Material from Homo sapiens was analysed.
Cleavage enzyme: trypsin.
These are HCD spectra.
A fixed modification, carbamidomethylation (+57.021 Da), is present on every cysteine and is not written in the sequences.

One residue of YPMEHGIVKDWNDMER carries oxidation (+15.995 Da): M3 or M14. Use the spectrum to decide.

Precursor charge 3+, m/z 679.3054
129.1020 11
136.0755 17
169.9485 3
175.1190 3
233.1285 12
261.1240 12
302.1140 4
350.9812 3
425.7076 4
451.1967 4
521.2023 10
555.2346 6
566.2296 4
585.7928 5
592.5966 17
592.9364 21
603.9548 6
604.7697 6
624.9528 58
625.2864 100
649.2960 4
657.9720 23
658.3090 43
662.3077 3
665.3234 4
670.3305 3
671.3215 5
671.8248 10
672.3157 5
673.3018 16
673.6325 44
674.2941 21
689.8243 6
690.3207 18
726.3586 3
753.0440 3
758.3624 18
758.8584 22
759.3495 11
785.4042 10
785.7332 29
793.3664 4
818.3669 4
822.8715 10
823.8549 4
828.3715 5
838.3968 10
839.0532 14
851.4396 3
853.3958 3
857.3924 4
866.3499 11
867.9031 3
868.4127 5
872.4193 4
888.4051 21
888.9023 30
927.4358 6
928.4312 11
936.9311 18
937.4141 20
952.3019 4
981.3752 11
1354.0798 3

M14, not M3, is consistent with y(12)(2+) at 758.3624, y(6) at 866.3499 and y(7) at 981.3752. The modified site is M14, giving YPMEHGIVKDWNDM(+15.99)ER.

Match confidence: 99%
Fragment assignments:
ion	m/z
y(1)	175.1190
y(3)	451.1967
y(4)	566.2296
y(6)	866.3499
y(7)	981.3752
y(8)(2+)	555.2346
y(9)(2+)	604.7697
y(11)(2+)	689.8243
y(12)(2+)	758.3624
y(13)(2+)	822.8715
y(14)(2+)	888.4051
y(14)(3+)	592.5966
y(15)(2+)	936.9311
y(15)(3+)	624.9528
b(2)	261.1240
b(4)	521.2023
b(7)	828.3715
b(8)	927.4358
b(10)(2+)	585.7928
b(13)(2+)	793.3664
y(12)-CH4SO(2+)	726.3586
a(2)	233.1285
prec-CH4SO(3+)	657.9720
prec-H2O(3+)	673.3018
prec-NH3(3+)	673.6325
imm Y	136.0755
y(14)(3+)+i	592.9364
y(15)(3+)+i	625.2864
prec-CH4SO(3+)+i	658.3090
y(12)(2+)+i	758.8584
y(14)(2+)+i	888.9023